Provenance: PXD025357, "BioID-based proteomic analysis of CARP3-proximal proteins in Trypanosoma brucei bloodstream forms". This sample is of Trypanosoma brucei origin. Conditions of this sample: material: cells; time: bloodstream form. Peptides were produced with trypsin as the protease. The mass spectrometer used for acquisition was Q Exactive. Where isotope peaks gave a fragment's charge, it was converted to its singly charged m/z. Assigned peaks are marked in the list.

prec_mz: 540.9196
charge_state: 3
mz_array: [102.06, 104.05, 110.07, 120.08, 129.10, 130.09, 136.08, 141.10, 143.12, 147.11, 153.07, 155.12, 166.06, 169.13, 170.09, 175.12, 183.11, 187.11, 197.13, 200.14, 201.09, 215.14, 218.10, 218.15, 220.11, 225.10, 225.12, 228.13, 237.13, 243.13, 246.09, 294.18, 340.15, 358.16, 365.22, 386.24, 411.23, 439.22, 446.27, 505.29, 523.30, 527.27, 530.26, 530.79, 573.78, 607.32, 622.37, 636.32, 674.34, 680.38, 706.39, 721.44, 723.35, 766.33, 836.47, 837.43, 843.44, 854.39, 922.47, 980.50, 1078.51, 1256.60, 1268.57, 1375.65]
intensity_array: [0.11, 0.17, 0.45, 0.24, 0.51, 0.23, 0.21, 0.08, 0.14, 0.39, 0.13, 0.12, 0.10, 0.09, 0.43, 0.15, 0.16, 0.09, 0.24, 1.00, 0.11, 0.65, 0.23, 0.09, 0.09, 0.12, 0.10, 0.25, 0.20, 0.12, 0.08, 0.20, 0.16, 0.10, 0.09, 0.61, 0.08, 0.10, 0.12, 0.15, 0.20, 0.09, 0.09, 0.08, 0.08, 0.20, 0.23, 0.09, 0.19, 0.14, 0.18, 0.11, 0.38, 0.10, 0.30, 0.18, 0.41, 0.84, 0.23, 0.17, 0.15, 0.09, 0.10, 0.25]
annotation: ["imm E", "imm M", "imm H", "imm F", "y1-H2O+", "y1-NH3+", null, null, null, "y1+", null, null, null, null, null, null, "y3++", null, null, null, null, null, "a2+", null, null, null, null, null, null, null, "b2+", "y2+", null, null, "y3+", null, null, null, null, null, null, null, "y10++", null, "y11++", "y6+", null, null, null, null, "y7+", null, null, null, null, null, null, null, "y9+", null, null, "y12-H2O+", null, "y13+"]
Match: NMTQSHSEVGNAAFK (0.99)
Mods: none | Elemental formula: C67H105N21O24S | Mass error: +0.5 ppm | Bonds covered: 9 of 14 | Protein match: ADP-ribosylation factor GTPase activating protein 1, putative (Tb11.01.6060, Q381Z1) | Protein's organism: Trypanosoma brucei | Measured neutral mass: 1619.737 Da